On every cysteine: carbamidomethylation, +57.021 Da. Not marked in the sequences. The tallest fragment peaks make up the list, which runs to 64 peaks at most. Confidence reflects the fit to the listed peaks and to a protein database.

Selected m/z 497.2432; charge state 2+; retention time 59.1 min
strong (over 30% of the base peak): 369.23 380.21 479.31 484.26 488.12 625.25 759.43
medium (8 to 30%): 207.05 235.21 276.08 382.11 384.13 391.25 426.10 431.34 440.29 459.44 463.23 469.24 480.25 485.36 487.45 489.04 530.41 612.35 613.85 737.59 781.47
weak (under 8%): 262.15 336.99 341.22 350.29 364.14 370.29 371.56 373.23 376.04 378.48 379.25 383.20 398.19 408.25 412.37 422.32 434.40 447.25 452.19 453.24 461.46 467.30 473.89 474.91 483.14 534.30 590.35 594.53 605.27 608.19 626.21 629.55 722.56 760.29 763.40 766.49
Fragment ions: 369.23 = y3, 484.26 = y4, 612.35 = y5, 759.43 = y6, 380.21 = y6(2+), 235.21 = b2, 382.11 = b3, 625.25 = b5, 467.30 = y4-NH3, 364.14 = b3-H2O, 608.19 = b5-NH3, 207.05 = a2, 488.12 = precursor-H2O(2+), 370.29 = y3 M+1, 383.20 = b3 M+1, 485.36 = y4 M+1, 626.21 = b5 M+1, 760.29 = y6 M+1
Interpretation: SFFQDPPR
Match probability: 99%
Monoisotopic mass: 992.4716 Da
Mass error: +0.3 ppm
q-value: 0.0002
From protein: Acyl-CoA dehydrogenase (MXAN_3978, Q1D5B5)
Protein positions: 2-9
Protein's organism: Myxococcus xanthus
Observed mass: 992.472 Da

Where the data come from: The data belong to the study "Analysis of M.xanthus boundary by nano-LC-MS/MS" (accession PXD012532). organism=Myxococcus xanthus DK 1622. Recorded for this sample: strain: DK1622; material: colony cells from interaction zone; medium: CTT agar (1.5%); pairing: wild type with wild type (non-boundary); genotype: wild type. Protease: trypsin. Fragmentation was carried out by CID, with LTQ Orbitrap Velos as the instrument. Expect fragment mass errors of up to 0.5 m/z.